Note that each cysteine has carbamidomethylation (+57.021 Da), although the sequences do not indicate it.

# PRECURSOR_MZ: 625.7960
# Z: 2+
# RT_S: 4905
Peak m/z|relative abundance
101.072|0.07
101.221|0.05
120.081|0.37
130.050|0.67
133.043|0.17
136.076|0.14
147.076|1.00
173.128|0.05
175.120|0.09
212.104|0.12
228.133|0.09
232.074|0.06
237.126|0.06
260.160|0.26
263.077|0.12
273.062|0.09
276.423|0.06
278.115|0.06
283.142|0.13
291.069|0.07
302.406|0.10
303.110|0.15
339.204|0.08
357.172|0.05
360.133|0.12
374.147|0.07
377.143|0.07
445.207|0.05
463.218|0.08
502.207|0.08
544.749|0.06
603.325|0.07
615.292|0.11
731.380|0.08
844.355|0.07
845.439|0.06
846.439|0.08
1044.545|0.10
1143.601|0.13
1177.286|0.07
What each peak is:
147.076  y1
260.160  y2
303.110  b3
374.147  b4
502.207  b5
615.292  b6
844.355  b8
130.050  y1-17
731.380  y6-18
228.133  int LN
232.074  int AC
360.133  int CAQ
377.143  int NDF
101.072  imm(Q)
120.081  imm(F)
133.043  imm(C(cam))
Sequence: AACAQLNDFLQ
Confidence: very high
Elemental formula: C53H83N15O18S
Explained intensity: 63%
Backbone bonds with an ion: 7 of 10
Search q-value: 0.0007
Precursor neutral mass: 1249.577 Da

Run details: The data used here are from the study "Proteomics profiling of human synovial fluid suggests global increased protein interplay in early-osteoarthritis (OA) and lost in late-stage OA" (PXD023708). Sample: Homo sapiens. Proteolysis: trypsin. The peptide ions were fragmented by HCD; the mass spectrometer was Q Exactive HF-X.